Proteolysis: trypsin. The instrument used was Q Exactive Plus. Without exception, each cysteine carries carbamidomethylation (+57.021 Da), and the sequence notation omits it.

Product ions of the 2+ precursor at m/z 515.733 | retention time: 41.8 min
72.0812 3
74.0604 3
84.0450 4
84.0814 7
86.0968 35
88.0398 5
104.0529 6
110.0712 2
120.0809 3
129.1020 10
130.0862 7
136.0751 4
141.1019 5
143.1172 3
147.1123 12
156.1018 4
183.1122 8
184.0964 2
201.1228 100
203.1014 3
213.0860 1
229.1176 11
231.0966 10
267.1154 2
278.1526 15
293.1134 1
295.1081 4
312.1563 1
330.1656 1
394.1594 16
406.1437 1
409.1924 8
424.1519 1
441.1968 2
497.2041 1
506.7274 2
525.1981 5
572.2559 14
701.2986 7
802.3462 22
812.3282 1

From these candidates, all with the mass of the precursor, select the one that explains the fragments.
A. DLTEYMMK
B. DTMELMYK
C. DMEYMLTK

It is A, DLTEYMMK. Counting the matched b and y ions gives 8 for A, 1 for B and 1 for C.

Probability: 99%
Assigned peaks: y1+ (147.11), y2+ (278.15), y3+ (409.19), y4+ (572.26), y5+ (701.30), y6+ (802.35), b2+ (229.12), b3+ (330.17), y1-H2O+ (129.10), y1-NH3+ (130.09), b3-H2O+ (312.16), b4-H2O+ (441.20), a1+ (88.04), a2+ (201.12), prec-H2O++ (506.73), TE-CO internal (203.10), TE-H2O internal (213.09), TE internal (231.10), YM-CO internal (267.12), EY internal (293.11), YM internal (295.11), TEY internal (394.16), EYM-H2O internal (406.14), EYM internal (424.15), TEYM internal (525.20), Imm-T (74.06), Imm-E-H2O (84.05), Imm-K-NH3 (84.08), Imm-L/I (86.10), Imm-M (104.05), Imm-Y (136.08)